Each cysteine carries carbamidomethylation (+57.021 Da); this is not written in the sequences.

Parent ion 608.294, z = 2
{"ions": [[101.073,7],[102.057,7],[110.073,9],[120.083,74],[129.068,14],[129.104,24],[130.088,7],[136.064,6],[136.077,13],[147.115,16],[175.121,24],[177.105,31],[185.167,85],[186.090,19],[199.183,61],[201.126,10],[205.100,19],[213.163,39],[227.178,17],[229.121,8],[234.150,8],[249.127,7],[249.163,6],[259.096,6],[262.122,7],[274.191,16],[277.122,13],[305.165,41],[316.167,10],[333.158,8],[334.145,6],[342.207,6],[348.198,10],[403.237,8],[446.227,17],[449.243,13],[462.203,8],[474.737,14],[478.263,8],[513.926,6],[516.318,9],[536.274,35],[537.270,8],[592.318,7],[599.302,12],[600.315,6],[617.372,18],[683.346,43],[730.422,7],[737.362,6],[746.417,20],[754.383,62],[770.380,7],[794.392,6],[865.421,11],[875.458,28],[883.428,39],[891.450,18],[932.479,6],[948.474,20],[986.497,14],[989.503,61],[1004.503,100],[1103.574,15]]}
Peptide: AGGFEAFSTNSK [high]
Elemental formula: C53H78N14O19
Calculated monoisotopic mass: 1214.5568 Da
Matched intensity: 36%
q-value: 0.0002
From protein: 2-dehydropantoate 2-reductase N-terminal domain-containing protein (RAK27_03895, A0AAW9JQE2)
Measured neutral mass: 1214.573 Da
Identified fragments:
m/z 101.073: a2
m/z 102.057: immonium E
m/z 120.083: immonium F
m/z 129.068: b2
m/z 129.104: y1-H2O
m/z 130.088: y1-NH3
m/z 147.115: y1
m/z 186.090: b3
m/z 234.150: y2
m/z 262.122: int. GGF
m/z 305.165: a4
m/z 333.158: b4
m/z 334.145: int. GFE
m/z 449.243: y4
m/z 462.203: b5
m/z 536.274: y5
m/z 683.346: y6
m/z 737.362: y7-NH3
m/z 754.383: y7
m/z 865.421: y8-H2O
m/z 883.428: y8

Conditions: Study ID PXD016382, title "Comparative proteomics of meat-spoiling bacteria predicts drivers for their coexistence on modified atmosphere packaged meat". Enzyme used for proteolysis: trypsin. Mass spectrometer: Q Exactive HF-X. Fragmentation method: HCD.